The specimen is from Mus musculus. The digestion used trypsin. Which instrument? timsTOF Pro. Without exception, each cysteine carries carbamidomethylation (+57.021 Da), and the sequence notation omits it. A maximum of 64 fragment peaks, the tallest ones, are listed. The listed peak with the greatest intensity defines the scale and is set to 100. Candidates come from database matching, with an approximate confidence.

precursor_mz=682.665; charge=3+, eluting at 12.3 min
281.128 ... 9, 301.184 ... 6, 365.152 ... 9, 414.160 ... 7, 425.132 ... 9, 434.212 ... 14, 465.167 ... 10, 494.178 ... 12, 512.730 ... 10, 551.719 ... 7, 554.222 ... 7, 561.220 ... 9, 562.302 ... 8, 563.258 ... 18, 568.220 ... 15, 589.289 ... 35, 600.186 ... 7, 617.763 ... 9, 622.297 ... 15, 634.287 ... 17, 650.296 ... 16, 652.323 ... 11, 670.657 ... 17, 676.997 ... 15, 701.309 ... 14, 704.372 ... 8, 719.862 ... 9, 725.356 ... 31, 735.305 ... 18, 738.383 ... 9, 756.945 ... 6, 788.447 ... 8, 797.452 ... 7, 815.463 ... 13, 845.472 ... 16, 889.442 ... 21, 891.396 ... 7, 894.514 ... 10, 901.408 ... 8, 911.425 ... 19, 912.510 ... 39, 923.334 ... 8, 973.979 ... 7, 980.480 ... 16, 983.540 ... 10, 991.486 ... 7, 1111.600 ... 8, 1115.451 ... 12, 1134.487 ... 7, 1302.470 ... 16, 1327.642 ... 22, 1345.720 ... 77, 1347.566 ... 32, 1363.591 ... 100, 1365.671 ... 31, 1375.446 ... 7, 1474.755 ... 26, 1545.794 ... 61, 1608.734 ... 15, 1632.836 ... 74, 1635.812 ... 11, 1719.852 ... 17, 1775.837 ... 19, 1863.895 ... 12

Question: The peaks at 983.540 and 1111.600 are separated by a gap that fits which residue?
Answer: With a residue mass of 128.059, glutamine (Q) matches the gap of 128.060.

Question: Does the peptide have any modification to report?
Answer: Yes, modified as follows: cyclisation to pyroglutamate on the N-terminus.

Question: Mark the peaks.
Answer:
589.289  y5
815.463  y7
912.510  y8
983.540  y9
1111.600  y10
1345.720  y12
1474.755  y13
1545.794  y14
1632.836  y15
1719.852  y16
1863.895  y18
414.160  b5
1134.487  b12
797.452  y7-H2O
894.514  y8-H2O
554.222  b7-H2O
676.997  precursor-NH3+++
434.212  internal PHQA

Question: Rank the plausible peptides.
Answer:
- (pyro)-QASGSSAEPHQAPLLSTEPR - almost certain